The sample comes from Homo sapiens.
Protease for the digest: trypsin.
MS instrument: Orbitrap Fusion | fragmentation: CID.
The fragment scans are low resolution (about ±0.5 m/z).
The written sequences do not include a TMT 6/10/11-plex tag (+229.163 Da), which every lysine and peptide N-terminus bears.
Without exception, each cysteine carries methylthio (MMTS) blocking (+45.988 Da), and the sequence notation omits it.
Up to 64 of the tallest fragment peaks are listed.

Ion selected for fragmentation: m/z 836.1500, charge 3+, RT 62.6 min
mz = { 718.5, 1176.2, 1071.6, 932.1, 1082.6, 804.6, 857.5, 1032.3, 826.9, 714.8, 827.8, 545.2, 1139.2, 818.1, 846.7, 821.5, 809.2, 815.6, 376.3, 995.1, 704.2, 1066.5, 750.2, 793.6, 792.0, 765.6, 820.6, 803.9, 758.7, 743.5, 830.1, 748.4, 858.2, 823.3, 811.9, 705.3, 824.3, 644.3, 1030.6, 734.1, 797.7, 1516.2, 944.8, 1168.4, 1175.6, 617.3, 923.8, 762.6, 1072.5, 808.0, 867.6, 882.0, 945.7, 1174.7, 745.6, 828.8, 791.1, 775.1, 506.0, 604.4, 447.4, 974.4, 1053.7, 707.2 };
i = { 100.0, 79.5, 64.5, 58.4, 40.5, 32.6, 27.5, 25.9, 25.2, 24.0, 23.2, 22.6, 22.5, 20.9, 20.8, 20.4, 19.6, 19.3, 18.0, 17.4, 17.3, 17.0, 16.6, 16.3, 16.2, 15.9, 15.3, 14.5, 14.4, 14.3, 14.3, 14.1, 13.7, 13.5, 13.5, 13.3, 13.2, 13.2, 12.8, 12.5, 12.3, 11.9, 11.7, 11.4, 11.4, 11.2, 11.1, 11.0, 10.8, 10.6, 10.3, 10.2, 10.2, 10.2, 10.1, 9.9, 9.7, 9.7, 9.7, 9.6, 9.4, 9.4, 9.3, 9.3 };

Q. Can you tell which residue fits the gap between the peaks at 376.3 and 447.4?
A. The gap equals 71.1 and corresponds to alanine (A), which has a residue mass of 71.0.

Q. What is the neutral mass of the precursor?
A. It comes to 2505.428 Da, via (m/z − 1.00728) × 3.

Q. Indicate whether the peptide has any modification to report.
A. No.

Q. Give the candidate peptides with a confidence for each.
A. LTTVCPTSKPQTQGLAK
Est. probability: 0.99
Also possible: none

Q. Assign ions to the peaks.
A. 376.3 (y1), 447.4 (y2), 545.2 (b3), 617.3 (y4), 644.3 (b4), 718.5 (b9^2), 745.6 (y5), 758.7 (y10^2), 793.6 (b5), 809.2 (y11^2), 846.7 (y6), 857.5 (y12^2), 882.0 (b12^2), 932.1 (y13^2), 974.4 (y7 or b14^2), 1030.6 (b15^2), 1032.3 (y15^2), 1066.5 (b16^2), 1071.6 (y8), 1072.5 (y8+i), 1082.6 (y16^2)

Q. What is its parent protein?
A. Proto-oncogene tyrosine-protein kinase Src (SRC, P12931), residues 244 to 260.

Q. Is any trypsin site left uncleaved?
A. No missed sites.

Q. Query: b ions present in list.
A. b3, b4, b5, b9, b12, b15 and b16.

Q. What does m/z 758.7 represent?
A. That peak, m/z 758.7, is y10^2: the last 10 residues (SKPQTQGLAK), charge 2+.